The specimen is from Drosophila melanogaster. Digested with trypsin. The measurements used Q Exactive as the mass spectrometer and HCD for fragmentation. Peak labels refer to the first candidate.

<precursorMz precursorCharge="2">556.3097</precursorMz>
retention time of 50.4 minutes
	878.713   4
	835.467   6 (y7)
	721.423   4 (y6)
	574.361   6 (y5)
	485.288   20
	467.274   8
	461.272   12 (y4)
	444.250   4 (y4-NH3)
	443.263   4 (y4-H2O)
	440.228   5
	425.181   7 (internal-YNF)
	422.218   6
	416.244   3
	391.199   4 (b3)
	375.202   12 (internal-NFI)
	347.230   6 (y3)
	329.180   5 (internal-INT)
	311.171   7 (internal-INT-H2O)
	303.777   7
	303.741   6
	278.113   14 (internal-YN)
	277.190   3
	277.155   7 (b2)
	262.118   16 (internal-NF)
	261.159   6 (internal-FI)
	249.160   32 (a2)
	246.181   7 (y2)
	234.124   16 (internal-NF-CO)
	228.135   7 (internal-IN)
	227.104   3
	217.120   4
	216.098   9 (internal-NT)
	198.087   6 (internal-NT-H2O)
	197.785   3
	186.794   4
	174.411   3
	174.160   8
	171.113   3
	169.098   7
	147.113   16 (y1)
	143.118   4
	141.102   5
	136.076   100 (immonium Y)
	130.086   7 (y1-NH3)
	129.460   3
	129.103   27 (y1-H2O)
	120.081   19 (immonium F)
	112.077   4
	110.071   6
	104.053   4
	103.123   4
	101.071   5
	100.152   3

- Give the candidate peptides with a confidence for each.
  1. IYNFINTVK 98%

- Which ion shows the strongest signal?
  m/z 136.076 corresponds to immonium Y, i.e. the immonium ion of tyrosine.

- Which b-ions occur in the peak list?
  b2 and b3.

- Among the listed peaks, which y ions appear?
  y1, y2, y3, y4, y5, y6 and y7.

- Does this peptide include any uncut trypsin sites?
  Zero missed sites.